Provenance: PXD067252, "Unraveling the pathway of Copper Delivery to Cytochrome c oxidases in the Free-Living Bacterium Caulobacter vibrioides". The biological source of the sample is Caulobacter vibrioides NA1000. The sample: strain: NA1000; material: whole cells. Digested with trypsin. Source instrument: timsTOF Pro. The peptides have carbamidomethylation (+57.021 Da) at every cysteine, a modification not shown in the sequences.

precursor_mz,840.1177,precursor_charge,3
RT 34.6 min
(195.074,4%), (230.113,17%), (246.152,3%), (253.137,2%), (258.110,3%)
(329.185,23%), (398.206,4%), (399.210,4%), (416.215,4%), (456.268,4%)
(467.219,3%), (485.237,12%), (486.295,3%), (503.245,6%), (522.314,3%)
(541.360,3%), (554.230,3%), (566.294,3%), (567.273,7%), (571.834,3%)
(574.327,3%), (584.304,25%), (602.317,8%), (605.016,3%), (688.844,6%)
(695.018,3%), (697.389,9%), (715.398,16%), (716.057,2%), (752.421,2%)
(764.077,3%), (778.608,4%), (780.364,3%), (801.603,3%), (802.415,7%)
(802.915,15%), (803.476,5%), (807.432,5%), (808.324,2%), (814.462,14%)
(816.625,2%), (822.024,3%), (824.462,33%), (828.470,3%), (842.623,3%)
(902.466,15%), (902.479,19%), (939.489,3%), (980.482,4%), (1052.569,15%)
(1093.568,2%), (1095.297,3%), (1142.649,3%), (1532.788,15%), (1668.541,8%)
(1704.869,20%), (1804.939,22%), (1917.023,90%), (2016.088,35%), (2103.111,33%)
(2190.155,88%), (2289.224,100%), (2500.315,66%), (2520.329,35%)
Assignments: none
Proposed peptides: none found